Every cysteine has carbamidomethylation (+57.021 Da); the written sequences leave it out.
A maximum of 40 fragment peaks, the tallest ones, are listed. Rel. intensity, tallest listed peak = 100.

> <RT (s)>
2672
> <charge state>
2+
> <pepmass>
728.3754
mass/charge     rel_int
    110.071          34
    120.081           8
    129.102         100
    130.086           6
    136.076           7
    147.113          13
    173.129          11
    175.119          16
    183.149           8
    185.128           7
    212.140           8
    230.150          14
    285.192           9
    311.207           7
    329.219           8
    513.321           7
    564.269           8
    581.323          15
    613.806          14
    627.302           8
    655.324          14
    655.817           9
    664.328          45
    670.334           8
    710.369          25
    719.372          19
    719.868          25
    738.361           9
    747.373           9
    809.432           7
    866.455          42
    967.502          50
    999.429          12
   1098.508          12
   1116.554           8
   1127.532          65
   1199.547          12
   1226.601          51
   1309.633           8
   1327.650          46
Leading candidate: KTVCTGVEMFRK
Est. probability: 99%
Runners-up: none found
Mass error: -0.8 ppm
Cleavages seen: 9 of 11
Labelled peaks: imm. F 120.08, y1-H2O 129.10, y1-NH3 130.09, y1 147.11, b2-H2O 212.14, b2 230.15, b3-H2O 311.21, b3 329.22, y9 2+ 564.27, y4 581.32, y10 2+ 613.81, b11 2+ 655.32, y11-NH3 2+ 655.82, y11 2+ 664.33, y5 710.37, prec-H2O 2+ 719.37, prec-NH3 2+ 719.87, y6 809.43, y7 866.46, y8 967.50, y9 1127.53, y10 1226.60, b11 1309.63, y11 1327.65

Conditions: Enzyme used for proteolysis: trypsin. Fragmentation was carried out by HCD, with Orbitrap Exploris 480 as the instrument.